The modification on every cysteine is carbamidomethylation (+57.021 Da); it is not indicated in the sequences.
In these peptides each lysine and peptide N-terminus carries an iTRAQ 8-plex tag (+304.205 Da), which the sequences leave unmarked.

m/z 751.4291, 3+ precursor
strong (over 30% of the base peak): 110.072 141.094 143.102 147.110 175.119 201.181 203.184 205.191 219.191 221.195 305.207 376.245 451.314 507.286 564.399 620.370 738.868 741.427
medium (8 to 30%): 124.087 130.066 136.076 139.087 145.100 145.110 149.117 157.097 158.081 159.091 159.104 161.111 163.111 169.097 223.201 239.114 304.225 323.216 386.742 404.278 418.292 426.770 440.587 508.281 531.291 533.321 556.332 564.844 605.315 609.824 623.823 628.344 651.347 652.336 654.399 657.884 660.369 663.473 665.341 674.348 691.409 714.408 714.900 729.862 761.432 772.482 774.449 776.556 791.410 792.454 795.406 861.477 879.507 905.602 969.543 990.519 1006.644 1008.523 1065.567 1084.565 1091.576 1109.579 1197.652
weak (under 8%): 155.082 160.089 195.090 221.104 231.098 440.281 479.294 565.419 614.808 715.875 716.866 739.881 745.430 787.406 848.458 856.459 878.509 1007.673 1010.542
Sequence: AMIATSETHTELVIK
Assignment confidence: 99%
Could also be: n/a
Mods: only the fixed ones | Chemical formula: C85[13C]14H170N24[15N]2O30S | Mass error: -2.3 ppm | Explained intensity: 39% | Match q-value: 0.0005 | Precursor neutral mass: 2251.265 Da
Annotation: immonium H = 110.072; b1 = 376.245; y1 = 451.314; a2 = 479.294; b2 = 507.286; y2 = 564.399; b9-H2O++ = 614.808; b3 = 620.370; b9++ = 623.823; y3 = 663.473; b10-H2O++ = 665.341; b10++ = 674.348; b4 = 691.409; b11-H2O++ = 729.862; b11++ = 738.868; parent-H2O+++ = 745.430; b5-H2O = 774.449; y4 = 776.556; b5 = 792.454; b12++ = 795.406; b6-H2O = 861.477; b6 = 879.507; y5 = 905.602; b7-H2O = 990.519; y6 = 1006.644; b7 = 1008.523; b8-H2O = 1091.576; b8 = 1109.579

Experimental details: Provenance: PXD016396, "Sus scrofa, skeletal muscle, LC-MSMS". The specimen is from Sus scrofa domesticus. Experimental condition: run type: fraction series; strain: Duroc x Landrace x Large White crossbred; material: longissimus dorsi skeletal muscle; multiplexed diets: control (1.31% lysine), lysine deficiency (0.83% lysine), lysine rescue, pooled reference; fraction: 14. Proteins were cut into peptides with trypsin. Note that the data were acquired on Orbitrap Fusion with HCD fragmentation.